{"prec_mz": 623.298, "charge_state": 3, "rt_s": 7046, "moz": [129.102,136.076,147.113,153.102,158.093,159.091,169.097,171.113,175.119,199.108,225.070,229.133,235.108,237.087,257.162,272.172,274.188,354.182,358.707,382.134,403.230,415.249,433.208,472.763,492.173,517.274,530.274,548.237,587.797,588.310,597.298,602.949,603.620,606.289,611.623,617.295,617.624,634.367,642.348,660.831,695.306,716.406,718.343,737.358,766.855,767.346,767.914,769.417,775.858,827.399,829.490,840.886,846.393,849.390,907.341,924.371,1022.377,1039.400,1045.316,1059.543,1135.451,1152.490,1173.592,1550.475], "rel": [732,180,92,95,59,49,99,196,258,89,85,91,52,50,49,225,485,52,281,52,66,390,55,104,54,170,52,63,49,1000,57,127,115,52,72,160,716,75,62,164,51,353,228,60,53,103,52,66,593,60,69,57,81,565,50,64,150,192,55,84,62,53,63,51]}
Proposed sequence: (+42.01)-KFDDFNDDLKANEVR
Certainty: good
Mods: acetylation on the N-terminus | Elemental formula: C81H122N22O29 | Share of listed intensity explained: 70% | Backbone bonds with an ion: 14 of 14
Interpreted peaks: 158.093 is y1-NH3+ | 171.113 is b1+ | 175.119 is y1+ | 257.162 is y2-NH3+ | 274.188 is y2+ | 358.707 is y6++ | 403.230 is y3+ | 415.249 is y7++ | 433.208 is b3+ | 472.763 is y8++ | 492.173 is internal DDFN | 517.274 is y4+ | 530.274 is y9++ | 548.237 is b4+ | 588.310 is y5+ | 617.295 is prec-H2O+++ | 617.624 is prec-NH3+++ | 660.831 is y11++ | 695.306 is b5+ | 716.406 is y6+ | 718.343 is y12++ | 766.855 is y13-H2O++ | 767.346 is y13-NH3++ | 775.858 is y13++ | 829.490 is y7+ | 840.886 is y14-NH3++ | 849.390 is y14++ | 907.341 is b7-NH3+ | 924.371 is b7+ | 1022.377 is b8-NH3+ | 1039.400 is b8+ | 1059.543 is y9+ | 1135.451 is b9-NH3+ | 1152.490 is b9+ | 1173.592 is y10+

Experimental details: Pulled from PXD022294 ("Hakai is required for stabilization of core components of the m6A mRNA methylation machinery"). This one is from Drosophila melanogaster. S2R+ cells depleted by dsRNA over 6 days, MG132 for 6 h before RIPA lysis; SILAC heavy/light lysates mixed 1:1, in-gel trypsin digestion, C18 StageTips; LC-MS/MS on Q Exactive Plus, MaxQuant quantification. Sample details: strain: S2R+; material: cells; genotype: control knockdown (lacZ dsRNA). Cleaved with trypsin. Fragmentation: HCD; instrument: Q Exactive Plus.